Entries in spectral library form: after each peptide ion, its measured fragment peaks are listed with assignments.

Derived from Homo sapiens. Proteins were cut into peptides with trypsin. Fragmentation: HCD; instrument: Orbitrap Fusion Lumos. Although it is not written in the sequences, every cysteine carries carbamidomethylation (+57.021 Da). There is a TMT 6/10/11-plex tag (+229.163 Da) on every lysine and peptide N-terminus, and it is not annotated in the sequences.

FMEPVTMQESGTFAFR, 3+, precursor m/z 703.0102
1) 110.071 / 9
2) 120.080 / 32 imm. F
3) 136.075 / 18
4) 157.097 / 9
5) 159.091 / 9
6) 169.133 / 12
7) 175.118 / 20 y1
8) 178.319 / 28
9) 178.339 / 19
10) 201.122 / 11 VT internal
11) 205.100 / 10
12) 230.170 / 51 intact tag
13) 280.166 / 12
14) 322.186 / 7 y2
15) 376.275 / 46
16) 377.238 / 19 b1
17) 393.223 / 10 y3
18) 489.359 / 21
19) 508.278 / 17 b2
20) 540.291 / 9 y4
21) 609.326 / 10 a3
22) 637.321 / 100 b3
23) 652.366 / 22
24) 675.362 / 8
25) 698.364 / 18 y6
26) 707.430 / 16
27) 734.374 / 19 b4
28) 785.394 / 41 y7
29) 805.448 / 18 a5
30) 806.462 / 8
31) 833.444 / 28 b5
32) 836.477 / 8
33) 890.477 / 9
34) 914.438 / 32 y8
35) 916.477 / 26 b6-H2O
36) 934.487 / 25 b6
37) 1025.469 / 13 y9-NH3
38) 1042.499 / 25 y9
39) 1065.528 / 9 b7
40) 1274.575 / 7 y11
Match confidence: very high, 99%